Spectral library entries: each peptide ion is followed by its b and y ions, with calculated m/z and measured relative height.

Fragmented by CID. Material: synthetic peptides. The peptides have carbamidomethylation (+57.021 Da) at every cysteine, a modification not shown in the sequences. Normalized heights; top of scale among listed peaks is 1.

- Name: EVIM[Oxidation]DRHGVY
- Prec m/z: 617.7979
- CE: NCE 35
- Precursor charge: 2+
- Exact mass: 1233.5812
ProductMz	Relative	annotation
182.081	0.053	y1
229.118	0.053	b2
447.200	0.053	y7^2+
449.216	0.105	b7^2+
475.230	0.105	y4
477.727	0.526	b8^2+
503.742	0.737	y8^2+
527.261	1.000	b9^2+
553.277	0.211	y9^2+
631.331	0.316	y5
746.358	0.158	y6
760.366	0.105	b6
893.393	0.158	y7
897.425	0.105	b7
1006.477	0.105	y8

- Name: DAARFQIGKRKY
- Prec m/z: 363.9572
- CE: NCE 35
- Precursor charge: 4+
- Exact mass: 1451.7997
ProductMz	Relative	annotation
187.071	0.153	b2
258.108	0.051	b3
326.200	0.085	y5^2+
345.172	0.237	b6^2+
382.742	0.220	y6^2+
399.240	0.288	y9^3+
422.919	1.000	y10^3+
446.772	0.305	y7^2+
520.306	0.034	y8^2+

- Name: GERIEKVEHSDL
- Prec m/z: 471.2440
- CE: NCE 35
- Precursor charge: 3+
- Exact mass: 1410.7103
ProductMz	Relative	annotation
187.071	0.059	b2
228.632	0.020	b4^2+
247.129	0.059	y2
293.153	0.020	b5^2+
334.161	0.020	y3
343.172	0.039	b3
350.169	0.059	y6^2+
357.201	0.039	b6^2+
406.735	0.137	b7^2+
414.217	0.098	y7^2+
456.257	0.196	b4
535.280	0.020	y9^2+
539.786	0.510	b9^2+
583.302	0.334	b10^2+
585.299	0.235	b5
600.262	0.078	y5
613.330	0.039	y10^2+
640.815	1.000	b11^2+
699.331	0.078	y6
713.394	0.098	b6
812.462	0.020	b7

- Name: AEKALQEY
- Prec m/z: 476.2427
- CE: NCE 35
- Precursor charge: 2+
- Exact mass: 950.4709
ProductMz	Relative	annotation
182.081	0.757	y1
201.087	0.270	b2
257.155	0.027	b5^2+
311.124	0.054	y2
376.203	0.595	y6^2+
385.706	0.108	b7^2+
439.182	1.000	y3
440.724	0.054	y7^2+
513.303	0.027	b5
623.304	0.054	y5
641.362	0.108	b6
751.398	0.514	y6
770.404	0.378	b7

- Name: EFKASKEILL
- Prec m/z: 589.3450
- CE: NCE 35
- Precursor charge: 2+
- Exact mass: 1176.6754
ProductMz	Relative	annotation
245.186	0.261	y2
277.118	0.031	b2
358.270	0.031	y3
387.242	0.123	y7^2+
451.289	0.246	y8^2+
467.256	0.108	b8^2+
476.250	0.108	b4
487.313	0.046	y4
523.798	1.000	b9^2+
524.824	0.785	y9^2+
563.282	0.077	b5
615.408	0.046	y5
691.377	0.031	b6
702.440	0.138	y6
773.477	0.323	y7
820.420	0.062	b7
901.572	0.031	y8
933.504	0.169	b8
1046.588	0.046	b9
1048.640	0.015	y9

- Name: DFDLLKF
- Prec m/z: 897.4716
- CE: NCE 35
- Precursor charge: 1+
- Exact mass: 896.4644
ProductMz	Relative	annotation
263.103	0.070	b2
294.181	0.180	y2
378.130	1.000	b3
407.265	0.120	y3
491.214	0.820	b4
520.349	0.150	y4
604.298	0.980	b5
635.376	0.080	y5
732.393	0.210	b6
782.445	0.320	y6

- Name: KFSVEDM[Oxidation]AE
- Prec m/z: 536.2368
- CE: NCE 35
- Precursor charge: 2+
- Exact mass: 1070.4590
ProductMz	Relative	annotation
219.098	0.281	y2
276.171	0.198	b2
353.674	0.010	b6^2+
363.203	0.094	b3
366.133	0.104	y3
427.192	0.229	b7^2+
462.271	0.917	b4
481.160	0.458	y4
591.314	0.562	b5
610.202	0.312	y5
706.341	0.167	b6
709.271	0.156	y6
796.303	0.229	y7
853.376	0.583	b7
924.413	1.000	b8
943.371	0.021	y8

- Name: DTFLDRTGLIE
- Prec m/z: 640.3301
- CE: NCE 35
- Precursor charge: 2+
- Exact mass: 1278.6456
ProductMz	Relative	annotation
217.082	0.020	b2
261.145	0.300	y2
364.150	0.100	b3
374.229	0.030	y3
431.250	0.050	y4
458.759	0.050	y8^2+
477.234	0.090	b4
510.261	0.340	b9^2+
532.298	0.430	y5
566.803	1.000	b10^2+
582.817	0.030	y10^2+
592.261	0.070	b5
688.399	0.090	y6
748.362	0.180	b6
803.426	0.330	y7
849.410	0.110	b7
906.432	0.080	b8
916.510	0.220	y8
1019.516	0.810	b9
1063.578	0.070	y9
1132.600	0.350	b10

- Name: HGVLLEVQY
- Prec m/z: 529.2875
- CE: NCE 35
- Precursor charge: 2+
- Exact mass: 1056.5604
ProductMz	Relative	annotation
182.081	0.310	y1
294.156	0.030	b3
310.140	0.340	y2
325.187	0.040	b6^2+
374.721	1.000	b7^2+
407.240	0.060	b4
409.208	0.200	y3
438.751	0.240	b8^2+
520.324	0.390	b5
538.251	0.090	y4
649.367	0.770	b6
651.335	0.040	y5
748.435	0.640	b7
876.494	0.950	b8

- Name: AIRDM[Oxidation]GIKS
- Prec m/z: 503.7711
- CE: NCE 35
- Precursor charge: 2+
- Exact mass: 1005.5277
ProductMz	Relative	annotation
234.145	0.116	y2
330.660	0.012	b6^2+
341.230	0.035	b3
387.202	0.023	b7^2+
404.250	0.012	y4
411.711	0.012	y7^2+
451.250	0.163	b8^2+
456.257	0.291	b4
468.253	0.023	y8^2+
551.286	0.209	y5
603.292	0.035	b5
660.313	0.058	b6
666.313	0.012	y6
773.397	1.000	b7
822.414	0.012	y7

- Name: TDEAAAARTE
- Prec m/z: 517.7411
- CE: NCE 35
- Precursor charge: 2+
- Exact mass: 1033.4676
ProductMz	Relative	annotation
148.060	0.010	y1
217.082	0.250	b2
249.108	0.340	y2
309.664	0.020	y6^2+
345.182	0.210	y7^2+
346.124	0.260	b3
393.691	0.080	b8^2+
405.209	0.580	y3
409.704	0.150	y8^2+
417.162	0.510	b4
444.215	0.190	b9^2+
467.217	0.020	y9^2+
476.246	0.970	y4
488.199	0.750	b5
547.283	1.000	y5
559.236	0.410	b6
618.321	0.940	y6
630.273	0.250	b7
689.358	0.750	y7
786.374	0.580	b8
818.400	0.330	y8
887.422	0.230	b9

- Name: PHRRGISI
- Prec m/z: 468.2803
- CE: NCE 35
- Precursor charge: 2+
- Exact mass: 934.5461
ProductMz	Relative	annotation
219.134	0.080	y2
235.119	0.130	b2
274.164	0.090	b4^2+
302.675	0.090	b5^2+
351.224	0.310	y6^2+
359.217	0.140	b6^2+
389.239	0.040	y4
391.220	0.100	b3
402.733	1.000	b7^2+
419.754	0.210	y7^2+
545.341	0.110	y5
547.321	0.040	b4
701.442	0.180	y6
804.459	0.010	b7

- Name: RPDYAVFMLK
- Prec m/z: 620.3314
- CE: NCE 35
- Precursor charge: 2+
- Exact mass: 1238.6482
ProductMz	Relative	annotation
254.161	0.219	b2
260.197	0.203	y2
319.191	0.016	y5^2+
351.682	0.094	b6^2+
369.188	0.453	b3
391.237	0.141	y3
425.216	0.219	b7^2+
490.737	0.188	b8^2+
532.251	0.078	b4
538.306	0.250	y4
542.281	0.109	y9^2+
547.279	0.141	b9^2+
603.289	0.484	b5
637.374	0.062	y5
702.357	0.438	b6
708.411	0.062	y6
849.425	0.766	b7
871.475	0.656	y7
980.466	1.000	b8
986.502	0.250	y8
1083.554	0.141	y9
1093.550	0.766	b9